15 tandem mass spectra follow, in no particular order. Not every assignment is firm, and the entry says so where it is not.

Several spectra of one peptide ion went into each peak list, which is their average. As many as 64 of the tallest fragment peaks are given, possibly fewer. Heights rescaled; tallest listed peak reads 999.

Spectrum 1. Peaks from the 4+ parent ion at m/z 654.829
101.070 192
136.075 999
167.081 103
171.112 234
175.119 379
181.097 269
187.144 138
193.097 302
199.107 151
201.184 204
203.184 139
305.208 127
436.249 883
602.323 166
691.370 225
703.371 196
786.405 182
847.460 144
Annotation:
- y1 +R, 175.12
- y6, 703.37
- b1 +[iTRAQ8plex]-M, 436.25
- b4 +PSA, 691.37
- b6 +VG, 847.46
- y7-CH4SO, 786.41
- b3-H2O, 602.32
- int. AV, 171.11
- int. PT-H2O, 181.10
- int. PT, 199.11
- immonium Q, 101.07
- immonium Y, 136.08
- intact tag, 305.21
Likeliest peptide: [iTRAQ8plex]-MPSAVGYQPTLSTEM[Oxidation]GTLQER
Certainty: fairly high, 90%
Also possible: nothing close
Mods: an iTRAQ 8-plex tag on the N-terminus and oxidation on M15; Calculated mass: 2615.2878 Da; Intensity explained: 82%; Cleavages seen: 5 of 20; Residues whose order the peaks leave open: P2-A4, V5-G6, Y7-M15, G16-E20

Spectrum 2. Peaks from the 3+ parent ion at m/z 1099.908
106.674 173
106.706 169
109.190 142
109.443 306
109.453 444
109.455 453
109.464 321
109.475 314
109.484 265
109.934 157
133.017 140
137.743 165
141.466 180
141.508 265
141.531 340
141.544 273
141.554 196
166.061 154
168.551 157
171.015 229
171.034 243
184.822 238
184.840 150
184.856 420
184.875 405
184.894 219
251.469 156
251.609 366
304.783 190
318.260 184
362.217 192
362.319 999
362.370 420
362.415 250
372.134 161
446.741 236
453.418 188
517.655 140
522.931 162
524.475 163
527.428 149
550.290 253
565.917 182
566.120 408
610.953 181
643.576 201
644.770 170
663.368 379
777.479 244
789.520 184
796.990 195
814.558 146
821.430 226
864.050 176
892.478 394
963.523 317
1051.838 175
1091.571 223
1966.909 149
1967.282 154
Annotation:
- y4, 777.48
- b2 +[iTRAQ8plex]-NM, 550.29
- b3 +I, 663.37
- b5 +TG, 821.43
- b6 +A, 892.48
- b7 +A, 963.52
- b8 +Q, 1091.57
Likeliest peptide: [iTRAQ8plex]-NMITGAAQMDGAILVVSGADGPM[Oxidation]PQTK[iTRAQ8plex]
Certainty: low, 60%
Also possible: [iTRAQ8plex]-NMITGAAQM[Oxidation]DGAILVVSGADGPMPQTK[iTRAQ8plex] (very low, 30%)

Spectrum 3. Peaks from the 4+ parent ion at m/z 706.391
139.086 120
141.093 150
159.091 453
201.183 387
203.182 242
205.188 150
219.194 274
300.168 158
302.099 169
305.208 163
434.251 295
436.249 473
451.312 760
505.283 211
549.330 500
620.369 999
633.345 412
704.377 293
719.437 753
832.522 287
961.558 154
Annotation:
- y1 +K[iTRAQ8plex], 451.31
- b1 +[iTRAQ8plex]-M, 436.25
- b2 +L, 549.33
- b3 +A, 620.37
- b4 +V, 719.44
- b5 +L, 832.52
- b6 +E, 961.56
- int. LW, 300.17
- immonium W, 159.09
- intact tag, 305.21
Likeliest peptide: [iTRAQ8plex]-MLAVLEQN[Deamidated]ILWVNPDC[Carbamidomethyl]GLK[iTRAQ8plex]
Certainty: very low, 35%
Also possible: [iTRAQ8plex]-MLAVLEQNILWVN[Deamidated]PDC[Carbamidomethyl]GLK[iTRAQ8plex] (very low, 30%); [iTRAQ8plex]-MLAVLEQ[Deamidated]NILWVNPDC[Carbamidomethyl]GLK[iTRAQ8plex] (very low, 25%)

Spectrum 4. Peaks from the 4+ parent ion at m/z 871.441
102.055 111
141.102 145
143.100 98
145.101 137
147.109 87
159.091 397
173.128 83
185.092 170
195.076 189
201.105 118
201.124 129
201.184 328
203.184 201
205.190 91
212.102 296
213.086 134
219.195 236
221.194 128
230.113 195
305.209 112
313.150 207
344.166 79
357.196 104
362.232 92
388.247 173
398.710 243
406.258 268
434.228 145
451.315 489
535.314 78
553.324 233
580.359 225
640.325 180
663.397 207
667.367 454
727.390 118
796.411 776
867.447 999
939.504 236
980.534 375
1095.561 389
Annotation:
- y1 +K[iTRAQ8plex], 451.32
- y2 +E, 580.36
- y3 +M[Oxidation], 727.39
- b1 +[iTRAQ8plex]-T, 406.26
- b2 +F, 553.32
- b3 +N, 667.37
- b4 +E, 796.41
- b5 +A, 867.45
- b6 +L, 980.53
- b7 +D, 1095.56
- y3-CH4SO, 663.40
- y5-CH4SO, 939.50
- b2-H2O, 535.31
- int. TV-CO, 173.13
- int. TV, 201.12
- int. TQ-H2O, 212.10
- int. TQ, 230.11
- immonium E, 102.06
- immonium W, 159.09
- intact tag, 305.21
Likeliest peptide: [iTRAQ8plex]-TFNEALDTTQTVIWNGPMGVFEM[Oxidation]EK[iTRAQ8plex]
Certainty: fairly high, 85%
Also possible: nothing close
Mods: an iTRAQ 8-plex tag on the N-terminus, oxidation on M23 and an iTRAQ 8-plex tag on K25; Calculated mass: 3481.7359 Da; Intensity explained: 65%; Cleavages seen: 10 of 24; Residues whose order the peaks leave open: T8-E22

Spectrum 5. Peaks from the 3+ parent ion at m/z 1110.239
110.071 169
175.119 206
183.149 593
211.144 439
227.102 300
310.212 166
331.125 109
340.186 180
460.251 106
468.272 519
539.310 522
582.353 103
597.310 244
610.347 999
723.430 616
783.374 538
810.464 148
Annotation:
- y1 +R, 175.12
- y4 +GID, 460.25
- y5 +H, 597.31
- y7 +GE, 783.37
- b1 +[iTRAQ8plex]-Y, 468.27
- b2 +A, 539.31
- b3 +A, 610.35
- b4 +I, 723.43
- b5 +S, 810.46
- a3, 582.35
- int. PI-CO, 183.15
- int. PI, 211.14
- int. EP, 227.10
- int. LVP, 310.21
- int. SQD, 331.13
- int. PEI, 340.19
- immonium H, 110.07
Likeliest peptide: [iTRAQ8plex]-YAAISQDSGLVPIVEPEIMLDGEHGIDR
Certainty: fairly high, 90%
Also possible: nothing close
Mods: an iTRAQ 8-plex tag on the N-terminus; Calculated mass: 3327.6964 Da; Intensity explained: 100%; Cleavages seen: 9 of 27; Residues whose order the peaks leave open: Q6-D21, G22-E23, G25-D27

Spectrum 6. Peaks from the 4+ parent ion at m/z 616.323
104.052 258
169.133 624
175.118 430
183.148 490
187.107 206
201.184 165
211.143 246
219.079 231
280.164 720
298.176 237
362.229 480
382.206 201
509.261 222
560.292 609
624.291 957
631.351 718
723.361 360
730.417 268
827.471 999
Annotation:
- y1 +R, 175.12
- y7, 631.35
- y8 +V, 730.42
- y9 +P, 827.47
- b1 +[iTRAQ8plex]-G, 362.23
- b2 +M[Oxidation], 509.26
- b3 +D, 624.29
- b4 +V, 723.36
- b3-CH4SO, 560.29
- int. PL-CO, 183.15
- int. SV, 187.11
- int. PL, 211.14
- int. PLS-H2O, 280.16
- int. PLS, 298.18
- int. GNPL, 382.21
- immonium M, 104.05
Likeliest peptide: [iTRAQ8plex]-GM[Oxidation]DVVDMGNPLSVPVGGATLGR
Certainty: fairly high, 90%
Also possible: nothing close
Mods: an iTRAQ 8-plex tag on the N-terminus and oxidation on M2; Calculated mass: 2461.2612 Da; Intensity explained: 88%; Cleavages seen: 8 of 21; Residues whose order the peaks leave open: V5-V13, G16-G21

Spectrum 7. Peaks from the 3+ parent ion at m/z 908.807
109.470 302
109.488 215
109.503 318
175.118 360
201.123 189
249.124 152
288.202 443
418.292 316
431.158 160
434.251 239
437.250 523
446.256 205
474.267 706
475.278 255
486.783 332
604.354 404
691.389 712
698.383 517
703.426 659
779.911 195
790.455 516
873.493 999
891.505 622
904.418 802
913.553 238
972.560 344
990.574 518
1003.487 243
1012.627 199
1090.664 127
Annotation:
- y1 +R, 175.12
- y2 +I, 288.20
- y4 +GE, 474.27
- y8, 904.42
- y9 +V, 1003.49
- b1 +[iTRAQ8plex]-L, 418.29
- b4 +GSE, 691.39
- b5 +V, 790.46
- b6 +T, 891.51
- b7 +V, 990.57
- b6-H2O, 873.49
- b7-H2O, 972.56
- int. VT, 201.12
- int. PSMD, 431.16
- y4 isotope, 475.28
Likeliest peptide: [iTRAQ8plex]-LGSEVTVVEFAGDIVPSMDGEIR
Certainty: fairly high, 90%
Also possible: nothing close
Mods: an iTRAQ 8-plex tag on the N-terminus; Calculated mass: 2723.3995 Da; Intensity explained: 61%; Cleavages seen: 10 of 22; Residues whose order the peaks leave open: G2-E4, V8-I14, P16-D19, G20-E21

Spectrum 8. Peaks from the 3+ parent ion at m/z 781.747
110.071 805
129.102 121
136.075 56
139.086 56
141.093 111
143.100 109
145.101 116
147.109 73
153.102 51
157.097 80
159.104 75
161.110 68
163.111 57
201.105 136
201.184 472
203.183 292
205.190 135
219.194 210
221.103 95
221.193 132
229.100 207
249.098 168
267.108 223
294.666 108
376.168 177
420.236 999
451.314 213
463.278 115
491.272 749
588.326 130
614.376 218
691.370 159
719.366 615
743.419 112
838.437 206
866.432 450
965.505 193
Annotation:
- y1 +K[iTRAQ8plex], 451.31
- y2 +Y, 614.38
- y3 +E, 743.42
- b1 +[iTRAQ8plex]-D, 420.24
- b2 +A, 491.27
- b3 +P, 588.33
- b4 +M, 719.37
- b5 +F, 866.43
- b6 +V, 965.51
- a2, 463.28
- a4, 691.37
- a5, 838.44
- int. VG-CO, 129.10
- int. VG, 157.10
- int. PM-CO, 201.11
- int. PM, 229.10
- int. EH-H2O, 249.10
- int. EH, 267.11
- int. PMF, 376.17
- immonium H, 110.07
- immonium Y, 136.08
Likeliest peptide: [iTRAQ8plex]-DAPMFVVGVNEHEYK[iTRAQ8plex]
Certainty: high, 99%
Also possible: nothing close
Mods: an iTRAQ 8-plex tag on the N-terminus and an iTRAQ 8-plex tag on K15; Calculated mass: 2342.2190 Da; Intensity explained: 74%; Cleavages seen: 9 of 14; Residues whose order the peaks leave open: V7-H12

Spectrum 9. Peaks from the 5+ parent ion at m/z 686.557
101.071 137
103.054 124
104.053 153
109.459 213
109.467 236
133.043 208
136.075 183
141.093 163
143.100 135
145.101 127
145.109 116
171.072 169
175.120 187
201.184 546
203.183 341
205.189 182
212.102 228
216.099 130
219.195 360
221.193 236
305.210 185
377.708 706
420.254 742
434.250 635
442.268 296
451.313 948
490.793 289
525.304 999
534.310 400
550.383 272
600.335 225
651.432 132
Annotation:
- y1 +K[iTRAQ8plex], 451.31
- y2 +V, 550.38
- y3 +T, 651.43
- b1 +[iTRAQ8plex]-H, 442.27
- b3 +TG, 600.34
- b5++ +PG, 377.71
- b6++ +I, 434.25
- b7++ +L, 490.79
- b8++ +S, 534.31
- b2-H2O, 525.30
- int. PN, 212.10
- int. NT, 216.10
- immonium Q, 101.07
- immonium M, 104.05
- immonium C(cam), 133.04
- intact tag, 305.21
Likeliest peptide: [iTRAQ8plex]-HTGPGILSMANAGPNTN[Deamidated]GSQFFIC[Carbamidomethyl]TVK[iTRAQ8plex]
Certainty: low, 55%
Also possible: [iTRAQ8plex]-HTGPGILSMAN[Deamidated]AGPNTNGSQFFIC[Carbamidomethyl]TVK[iTRAQ8plex] (very low, 10%); [iTRAQ8plex]-HTGPGILSMANAGPN[Deamidated]TNGSQFFIC[Carbamidomethyl]TVK[iTRAQ8plex] (very low, 10%); [iTRAQ8plex]-HTGPGILSMANAGPNTNGSQ[Deamidated]FFIC[Carbamidomethyl]TVK[iTRAQ8plex] (very low, 10%)

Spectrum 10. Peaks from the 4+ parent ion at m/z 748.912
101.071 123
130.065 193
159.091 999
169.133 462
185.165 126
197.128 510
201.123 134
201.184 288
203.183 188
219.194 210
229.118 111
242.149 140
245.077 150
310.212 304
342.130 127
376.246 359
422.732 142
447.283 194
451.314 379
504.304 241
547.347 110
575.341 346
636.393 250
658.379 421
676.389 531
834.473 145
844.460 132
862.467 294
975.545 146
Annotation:
- y1 +K[iTRAQ8plex], 451.31
- y3 +GQ, 636.39
- b1 +[iTRAQ8plex]-A, 376.25
- b2 +A, 447.28
- b3 +G, 504.30
- b4 +A, 575.34
- b5 +T, 676.39
- b6 +W, 862.47
- b7 +I, 975.55
- b5-H2O, 658.38
- b6-H2O, 844.46
- a4, 547.35
- a6, 834.47
- int. PV-CO, 169.13
- int. PV, 197.13
- int. LD-CO, 201.12
- int. LD, 229.12
- int. IQ, 242.15
- int. DE, 245.08
- int. PVL, 310.21
- int. DEP, 342.13
- immonium Q, 101.07
- immonium W, 159.09
Likeliest peptide: [iTRAQ8plex]-AAGATWIQLDEPVLVMDLEGQK[iTRAQ8plex]
Certainty: fairly high, 90%
Also possible: nothing close
Mods: an iTRAQ 8-plex tag on the N-terminus and an iTRAQ 8-plex tag on K22; Calculated mass: 2991.6201 Da; Intensity explained: 85%; Cleavages seen: 9 of 21; Residues whose order the peaks leave open: Q8-E19, G20-Q21

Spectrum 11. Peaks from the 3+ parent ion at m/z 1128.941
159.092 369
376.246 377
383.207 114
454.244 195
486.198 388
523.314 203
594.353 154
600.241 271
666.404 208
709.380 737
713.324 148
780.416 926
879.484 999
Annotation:
- y4, 666.40
- b1 +[iTRAQ8plex]-A, 376.25
- b2 +F, 523.31
- b3 +A, 594.35
- b4 +D, 709.38
- b5 +A, 780.42
- b6 +V, 879.48
- int. PVW, 383.21
- int. PVWA, 454.24
- int. PSWD, 486.20
- int. PSWDN, 600.24
- int. PSWDNI, 713.32
- immonium W, 159.09
Likeliest peptide: [iTRAQ8plex]-AFADAVPSWDNIVVAYEPVWAIGTGK[iTRAQ8plex]
Certainty: fairly high, 90%
Also possible: nothing close
Mods: an iTRAQ 8-plex tag on the N-terminus and an iTRAQ 8-plex tag on K26; Calculated mass: 3383.8015 Da; Intensity explained: 100%; Cleavages seen: 7 of 25; Residues whose order the peaks leave open: P7-I22, G23-K26

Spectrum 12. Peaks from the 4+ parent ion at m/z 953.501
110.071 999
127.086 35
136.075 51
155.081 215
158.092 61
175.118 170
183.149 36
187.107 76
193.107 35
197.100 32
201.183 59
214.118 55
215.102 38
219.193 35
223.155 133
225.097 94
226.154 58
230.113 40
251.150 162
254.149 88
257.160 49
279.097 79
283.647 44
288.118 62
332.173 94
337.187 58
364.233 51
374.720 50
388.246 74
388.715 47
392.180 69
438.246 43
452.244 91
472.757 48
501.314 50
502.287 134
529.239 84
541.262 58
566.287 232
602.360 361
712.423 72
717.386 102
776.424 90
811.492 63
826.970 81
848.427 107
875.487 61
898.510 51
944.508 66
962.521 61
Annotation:
- y1 +R, 175.12
- y5, 501.31
- y6 +T, 602.36
- y7 +D, 717.39
- y8 +M, 848.43
- b1 +[iTRAQ8plex]-M[Oxidation], 452.24
- b2 +N, 566.29
- b4 +PL, 776.42
- b5 +V, 875.49
- b6 +S, 962.52
- y1-NH3, 158.09
- y2-NH3, 257.16
- b2-CH4SO, 502.29
- b4-CH4SO, 712.42
- b5-CH4SO, 811.49
- b6-H2O, 944.51
- int. PG-CO, 127.09
- int. PG, 155.08
- int. VS, 187.11
- int. SH-CO, 197.10
- int. VN, 214.12
- int. DV, 215.10
- int. LH-CO, 223.16
- int. SH, 225.10
- int. TGA, 230.11
- int. LH, 251.15
- int. PGV, 254.15
- int. YD, 279.10
- int. TAD, 288.12
- int. LLH, 364.23
- int. LYD, 392.18
- int. HLYD, 529.24
- int. PGVTAD, 541.26
- immonium H, 110.07
- immonium Y, 136.08
Likeliest peptide: [iTRAQ8plex]-M[Oxidation]NPLVSLLHLYDVVNAPGVTADVSHMDTGAVVR
Certainty: fairly high, 90%
Also possible: nothing close
Mods: an iTRAQ 8-plex tag on the N-terminus and oxidation on M1; Calculated mass: 3809.9751 Da; Intensity explained: 84%; Cleavages seen: 10 of 32; Residues whose order the peaks leave open: P3-L4, L7-H25, G29-V32

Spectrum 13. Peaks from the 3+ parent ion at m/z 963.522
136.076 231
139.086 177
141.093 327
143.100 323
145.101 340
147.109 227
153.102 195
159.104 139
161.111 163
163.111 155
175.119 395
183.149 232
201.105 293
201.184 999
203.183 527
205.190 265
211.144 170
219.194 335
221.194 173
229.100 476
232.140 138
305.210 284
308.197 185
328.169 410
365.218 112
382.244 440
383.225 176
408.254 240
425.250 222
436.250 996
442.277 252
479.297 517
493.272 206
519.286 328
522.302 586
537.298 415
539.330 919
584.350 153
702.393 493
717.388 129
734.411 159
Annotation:
- y1 +R, 175.12
- y2 +G, 232.14
- y4 +PL, 442.28
- y5 +P, 539.33
- y6 +Y, 702.39
- b1 +[iTRAQ8plex]-M, 436.25
- b2 +T, 537.30
- b5++ +PTK[iTRAQ8plex], 584.35
- y4-NH3, 425.25
- y5-NH3, 522.30
- b2-H2O, 519.29
- b4-H2O, 717.39
- a1, 408.25
- int. PL-CO, 183.15
- int. PM-CO, 201.11
- int. PL, 211.14
- int. PM, 229.10
- int. PPL, 308.20
- int. PMV, 328.17
- int. PPLG, 365.22
- immonium Y, 136.08
- intact tag, 305.21
Likeliest peptide: [iTRAQ8plex]-MTPTK[iTRAQ8plex]PMVVETFSEYPPLGR
Certainty: fairly high, 90%
Also possible: nothing close
Mods: an iTRAQ 8-plex tag on the N-terminus and an iTRAQ 8-plex tag on K5; Calculated mass: 2887.5437 Da; Intensity explained: 57%; Cleavages seen: 8 of 19; Residues whose order the peaks leave open: P3-K5, P6-E14, P17-L18

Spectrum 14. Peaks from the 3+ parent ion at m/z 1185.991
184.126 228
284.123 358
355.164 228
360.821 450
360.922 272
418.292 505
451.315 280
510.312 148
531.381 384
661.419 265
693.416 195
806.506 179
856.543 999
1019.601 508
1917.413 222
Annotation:
- y1 +K[iTRAQ8plex], 451.32
- y3 +NQ, 693.42
- y4 +L, 806.51
- b1 +[iTRAQ8plex]-L, 418.29
- b2 +L, 531.38
- b5 +EPV, 856.54
- b6 +Y, 1019.60
- int. PEG, 284.12
- int. APEG, 355.16
Likeliest peptide: [iTRAQ8plex]-LLEPVYM[Oxidation]VEIQAPEGALGGIYSVLNQK[iTRAQ8plex]
Certainty: fairly high, 90%
Also possible: nothing close
Mods: an iTRAQ 8-plex tag on the N-terminus, oxidation on M7 and an iTRAQ 8-plex tag on K27; Calculated mass: 3554.9520 Da; Intensity explained: 70%; Cleavages seen: 7 of 26; Residues whose order the peaks leave open: E3-V5, M7-V23, N25-Q26

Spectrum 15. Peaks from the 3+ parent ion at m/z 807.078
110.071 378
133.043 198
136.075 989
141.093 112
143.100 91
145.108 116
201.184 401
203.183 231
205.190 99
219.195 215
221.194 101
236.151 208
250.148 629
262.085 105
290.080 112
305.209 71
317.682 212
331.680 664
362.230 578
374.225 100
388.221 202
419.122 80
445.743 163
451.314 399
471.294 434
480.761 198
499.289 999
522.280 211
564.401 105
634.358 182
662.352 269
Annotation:
- y1 +K[iTRAQ8plex], 451.31
- y2 +I, 564.40
- b1 +[iTRAQ8plex]-G, 362.23
- b2 +H, 499.29
- b2++, 250.15
- b3 +Y, 662.35
- b3++, 331.68
- b4++ +L, 388.22
- b6++ +NA, 480.76
- b7-H2O++, 522.28
- a2, 471.29
- a3, 634.36
- int. TC[Carbamidomethyl], 262.09
- int. C[Carbamidomethyl]E, 290.08
- int. C[Carbamidomethyl]EE, 419.12
- immonium H, 110.07
- immonium C(cam), 133.04
- immonium Y, 136.08
- intact tag, 305.21
Likeliest peptide: [iTRAQ8plex]-GHYLNATAGTC[Carbamidomethyl]EEM[Oxidation]IK[iTRAQ8plex]
Certainty: fairly high, 90%
Also possible: nothing close
Mods: an iTRAQ 8-plex tag on the N-terminus, carbamidomethylation on C11, oxidation on M14 and an iTRAQ 8-plex tag on K16; Calculated mass: 2418.2133 Da; Intensity explained: 77%; Cleavages seen: 7 of 15; Residues whose order the peaks leave open: N5-A6, T7-M14

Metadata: Species of origin: Arabidopsis thaliana. The data were collected using HCD fragmentation.